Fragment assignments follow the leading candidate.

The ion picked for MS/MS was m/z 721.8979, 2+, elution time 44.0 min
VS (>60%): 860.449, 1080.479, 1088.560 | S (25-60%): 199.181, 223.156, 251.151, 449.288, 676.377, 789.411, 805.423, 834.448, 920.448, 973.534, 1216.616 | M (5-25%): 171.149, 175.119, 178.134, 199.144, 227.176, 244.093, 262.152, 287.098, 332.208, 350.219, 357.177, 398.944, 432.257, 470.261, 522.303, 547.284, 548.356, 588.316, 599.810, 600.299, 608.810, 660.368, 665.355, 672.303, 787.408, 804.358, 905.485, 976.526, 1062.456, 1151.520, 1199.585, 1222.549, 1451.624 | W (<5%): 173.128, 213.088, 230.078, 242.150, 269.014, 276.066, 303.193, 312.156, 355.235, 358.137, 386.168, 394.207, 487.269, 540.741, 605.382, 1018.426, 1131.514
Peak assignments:
175.12: y(1)
432.26: y(3)
547.28: y(4)
660.37: y(5)
789.41: y(6)
860.45: y(7)
973.53: y(8)
487.27: y(8)^2
1088.56: y(9)
1216.62: y(10)
608.81: y(10)^2
665.36: y(11)^2
227.18: b(2)
355.24: b(3)
470.26: b(4)
1199.59: y(10)-17
599.81: y(10)-18^2
600.30: y(10)-17^2
199.18: a(2)
242.15: int(LQ)
244.09: int(QD)
357.18: int(LQD)
Likeliest peptide: LLQDIAEIDKER
Conf.: firm, 99%
PTMs: none
Elemental formula: C62H107N17O22
Precursor error: +2.5 ppm
Share of listed intensity explained: 45%
Bonds covered: 10 of 11
Observed mass: 1441.781 Da
Order not shown by the fragments: K10-E11

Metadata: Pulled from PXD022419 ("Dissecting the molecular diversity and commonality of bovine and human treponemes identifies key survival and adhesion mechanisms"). Conditions of this sample: organism: Treponema phagedenis; material: cell pellet. Proteolysis: trypsin. Measured on Q Exactive.